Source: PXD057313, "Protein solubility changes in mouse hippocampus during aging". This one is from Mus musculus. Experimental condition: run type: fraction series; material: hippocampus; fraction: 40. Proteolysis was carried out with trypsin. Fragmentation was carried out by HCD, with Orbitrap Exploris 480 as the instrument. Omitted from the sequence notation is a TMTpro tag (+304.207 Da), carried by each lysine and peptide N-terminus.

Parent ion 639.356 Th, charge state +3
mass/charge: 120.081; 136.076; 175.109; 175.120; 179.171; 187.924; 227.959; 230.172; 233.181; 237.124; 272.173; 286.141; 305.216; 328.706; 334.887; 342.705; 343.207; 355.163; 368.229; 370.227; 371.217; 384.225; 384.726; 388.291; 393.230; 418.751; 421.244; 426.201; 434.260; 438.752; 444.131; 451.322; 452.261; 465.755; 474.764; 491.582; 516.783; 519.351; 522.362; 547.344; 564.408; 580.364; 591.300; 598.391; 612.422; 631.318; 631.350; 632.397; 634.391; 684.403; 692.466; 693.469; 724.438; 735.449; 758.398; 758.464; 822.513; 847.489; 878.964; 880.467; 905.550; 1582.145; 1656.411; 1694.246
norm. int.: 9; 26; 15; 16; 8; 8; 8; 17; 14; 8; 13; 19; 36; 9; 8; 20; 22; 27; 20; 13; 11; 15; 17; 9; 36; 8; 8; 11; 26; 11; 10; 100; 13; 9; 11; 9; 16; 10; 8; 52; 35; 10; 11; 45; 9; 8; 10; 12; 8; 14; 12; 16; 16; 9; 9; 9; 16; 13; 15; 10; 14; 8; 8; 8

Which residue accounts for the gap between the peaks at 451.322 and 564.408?
The residue matching the gap of 113.086 is leucine or isoleucine (L/I), residue mass 113.084.

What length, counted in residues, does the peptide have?
A total of 10 residues.

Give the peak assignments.
y1 at 451.322; y2 at 564.408; y3 at 692.466; b1 at 434.260; b2 at 547.344; b3 at 684.403; b3²⁺ at 342.705; b4²⁺ at 393.230; b5²⁺ at 474.764; b4-H2O²⁺ at 384.225; b5-H2O²⁺ at 465.755; a2 at 519.351; imm. Y at 136.076; tag ion at 305.216

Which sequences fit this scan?
#1 EIHTYM[+15.9949]EQLK [secure, 99%]

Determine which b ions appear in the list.
b1, b2, b3, b4 and b5.

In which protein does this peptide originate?
Nesprin-1 (Syne1, Q6ZWR6), residues 3787 to 3796.